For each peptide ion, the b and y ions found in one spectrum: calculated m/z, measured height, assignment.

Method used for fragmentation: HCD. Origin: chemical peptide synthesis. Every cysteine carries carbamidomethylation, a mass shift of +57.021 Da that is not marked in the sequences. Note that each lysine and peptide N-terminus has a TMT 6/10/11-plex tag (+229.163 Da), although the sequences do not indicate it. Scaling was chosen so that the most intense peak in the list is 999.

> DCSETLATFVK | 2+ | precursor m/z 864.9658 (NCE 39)
-----
345.197	509 <b1>,
376.276	999 <y1>,
475.344	430 <y2>,
505.228	210 <b2>,
592.260	200 <b3>,
622.413	360 <y3>,
721.302	519 <b4>,
723.460	350 <y4>,
794.497	310 <y5>,
822.350	629 <b5>,
935.434	559 <b6>,
1006.471	480 <b7>,
1008.629	150 <y7>,
1107.519	310 <b8>,
1137.672	30 <y8>,
1224.704	50 <y9>,
1254.587	130 <b9>,
1353.656	110 <b10>,
1384.734	80 <y10>
-----

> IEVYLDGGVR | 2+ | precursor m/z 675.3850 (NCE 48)
-----
175.119	579 <y1>,
274.187	30 <y2>,
331.209	60 <y3>,
343.254	200 <b1>,
388.230	999 <y4>,
472.297	599 <b2>,
503.257	170 <y5>,
504.261	20 <y9^2>,
571.365	340 <b3>,
616.341	20 <y6>,
734.429	160 <b4>,
779.405	20 <y7>,
847.513	30 <b5>,
878.473	30 <y8>,
962.540	20 <b6>,
1019.561	20 <b7>
-----

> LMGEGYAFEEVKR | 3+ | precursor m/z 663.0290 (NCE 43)
-----
175.119	999 <y1>,
266.692	50 <y2^2>,
316.226	280 <y3^2>,
343.254	979 <b1>,
380.748	330 <y4^2>,
445.269	60 <y5^2>,
474.295	410 <b2>,
518.803	70 <y6^2>,
531.316	320 <b3>,
554.322	100 <y7^2>,
631.445	140 <y3>,
635.853	40 <y8^2>,
660.359	410 <b4>,
664.364	180 <y9^2>,
717.380	919 <b5>,
728.885	40 <y10^2>,
757.396	150 <y11^2>,
760.488	120 <y4>,
822.916	230 <y12^2>,
880.444	519 <b6>,
889.530	130 <y5>,
906.984	80 <b12^2>,
951.481	330 <b7>,
1036.599	140 <y6>,
1098.549	70 <b8>,
1107.636	160 <y7>,
1227.592	80 <b9>,
1270.699	40 <y8>,
1327.721	90 <y9>,
1513.785	80 <y11>
-----

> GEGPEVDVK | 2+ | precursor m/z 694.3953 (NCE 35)
-----
287.192	170 <b1>,
376.276	450 <y1>,
416.234	480 <b2>,
473.256	230 <b3>,
475.344	999 <y2>,
570.308	30 <b4>,
590.371	250 <y3>,
689.440	150 <y4>,
699.351	330 <b5>,
798.419	140 <b6>,
818.482	30 <y5>,
913.446	649 <b7>,
915.535	100 <y6>,
972.556	150 <y7>,
1012.515	80 <b8>,
1101.599	30 <y8>
-----

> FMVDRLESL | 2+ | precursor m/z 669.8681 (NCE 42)
-----
132.102	320 <y1>,
219.134	440 <y2>,
348.177	30 <y3>,
377.239	809 <b1>,
439.741	579 <b5^2>,
496.283	80 <b6^2>,
508.279	999 <b2>,
560.805	370 <b7^2>,
604.321	160 <b8^2>,
607.348	749 <b3>,
617.362	919 <y5>,
722.374	809 <b4>,
732.389	90 <y6>,
831.457	120 <y7>,
878.476	10 <b5>,
962.498	320 <y8>
-----

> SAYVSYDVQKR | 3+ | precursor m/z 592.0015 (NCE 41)
-----
175.119	559 <y1>,
266.692	40 <y2^2>,
317.202	240 <b1>,
330.721	20 <y3^2>,
380.256	999 <y4^2>,
388.239	440 <b2>,
437.769	50 <y5^2>,
532.377	50 <y2>,
551.303	739 <b3>,
562.817	40 <y7^2>,
612.351	70 <y8^2>,
650.371	400 <b4>,
693.883	50 <y9^2>,
729.401	80 <y10^2>,
737.403	320 <b5>,
759.504	140 <y4>,
874.531	80 <y5>,
900.466	30 <b6>,
1015.493	430 <b7>,
1037.594	80 <y6>,
1114.562	40 <b8>,
1124.626	200 <y7>,
1223.695	80 <y8>,
1242.620	40 <b9>
-----

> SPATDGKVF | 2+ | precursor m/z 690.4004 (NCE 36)
-----
317.202	739 <b1>,
485.292	100 <b3>,
532.303	30 <y8^2>,
558.327	330 <b7^2>,
586.340	90 <b4>,
607.861	170 <b8^2>,
622.413	60 <y3>,
679.434	809 <y4>,
701.367	579 <b5>,
758.388	50 <b6>,
794.461	180 <y5>,
895.509	240 <y6>,
966.546	120 <y7>,
1063.599	999 <y8>
-----

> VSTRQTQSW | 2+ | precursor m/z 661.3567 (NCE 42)
-----
205.097	774 <y1>,
292.129	599 <y2>,
329.239	999 <b1>,
337.213	575 <b4^2>,
401.243	125 <b5^2>,
416.271	674 <b2>,
420.188	50 <y3>,
451.766	125 <b6^2>,
497.241	50 <y8^2>,
515.796	325 <b7^2>,
517.318	699 <b3>,
521.235	50 <y4>,
559.312	375 <b8^2>,
649.294	50 <y5>,
673.419	524 <b4>,
805.395	150 <y6>,
902.526	150 <b6>,
906.443	275 <y7>,
993.475	674 <y8>,
1030.584	75 <b7>
-----

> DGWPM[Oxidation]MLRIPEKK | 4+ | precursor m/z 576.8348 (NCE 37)
-----
320.548	48 <y4^3>,
345.197	190 <b1>,
367.270	143 <y2^2>,
376.276	285 <y1>,
402.219	143 <b2>,
447.971	48 <y7^3>,
480.318	999 <y4^2>,
491.651	95 <y8^3>,
536.860	476 <y5^2>,
588.298	619 <b3>,
616.810	48 <b8^2>,
654.047	95 <y12^3>,
736.973	48 <y8^2>,
832.386	48 <b5>,
859.017	95 <y10^2>,
959.629	95 <y4>,
965.028	190 <b12^2>
-----